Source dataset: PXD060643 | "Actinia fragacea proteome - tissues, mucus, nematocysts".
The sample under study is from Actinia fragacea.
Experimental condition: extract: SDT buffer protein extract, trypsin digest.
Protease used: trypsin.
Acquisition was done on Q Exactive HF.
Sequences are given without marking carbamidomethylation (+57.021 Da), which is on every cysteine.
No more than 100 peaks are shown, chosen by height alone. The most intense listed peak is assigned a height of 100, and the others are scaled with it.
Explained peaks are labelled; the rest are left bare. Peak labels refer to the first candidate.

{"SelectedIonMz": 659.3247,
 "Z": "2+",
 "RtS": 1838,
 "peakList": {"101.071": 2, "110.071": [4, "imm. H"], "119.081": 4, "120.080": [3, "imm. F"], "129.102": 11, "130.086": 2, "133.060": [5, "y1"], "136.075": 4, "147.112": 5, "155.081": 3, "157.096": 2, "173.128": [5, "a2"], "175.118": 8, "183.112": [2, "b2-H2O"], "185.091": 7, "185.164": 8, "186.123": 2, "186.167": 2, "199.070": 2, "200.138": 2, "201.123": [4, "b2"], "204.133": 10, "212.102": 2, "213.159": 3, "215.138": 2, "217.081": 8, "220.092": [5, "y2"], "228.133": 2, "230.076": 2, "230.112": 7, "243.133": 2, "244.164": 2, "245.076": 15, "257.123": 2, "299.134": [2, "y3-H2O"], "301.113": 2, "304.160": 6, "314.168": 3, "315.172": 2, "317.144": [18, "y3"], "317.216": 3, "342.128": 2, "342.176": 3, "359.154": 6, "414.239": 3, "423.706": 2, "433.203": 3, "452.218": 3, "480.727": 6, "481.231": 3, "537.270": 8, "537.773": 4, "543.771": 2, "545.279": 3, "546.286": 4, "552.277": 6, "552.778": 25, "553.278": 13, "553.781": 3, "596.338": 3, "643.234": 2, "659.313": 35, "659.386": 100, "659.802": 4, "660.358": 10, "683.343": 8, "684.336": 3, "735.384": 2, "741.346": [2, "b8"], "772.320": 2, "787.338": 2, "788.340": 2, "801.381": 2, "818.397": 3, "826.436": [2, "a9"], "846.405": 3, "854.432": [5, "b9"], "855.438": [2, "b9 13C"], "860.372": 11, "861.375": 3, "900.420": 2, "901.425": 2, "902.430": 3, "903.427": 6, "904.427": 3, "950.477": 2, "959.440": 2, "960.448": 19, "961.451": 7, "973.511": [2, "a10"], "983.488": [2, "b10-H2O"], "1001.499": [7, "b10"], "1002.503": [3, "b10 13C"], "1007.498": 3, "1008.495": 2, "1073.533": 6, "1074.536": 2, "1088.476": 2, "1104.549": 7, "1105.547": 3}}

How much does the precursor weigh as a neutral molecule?
Evaluating 2 × (m/z − 1.00728) gives 1316.635 Da.

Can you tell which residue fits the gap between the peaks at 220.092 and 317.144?
Between the peaks lies a gap of 97.052, matching proline (P), for which the residue mass is 97.053.

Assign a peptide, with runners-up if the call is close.
VTSTGHTGLFPSN
Confidence in the match: 0.99
Alternatives: none in contention

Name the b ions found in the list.
b2, b8, b9 and b10.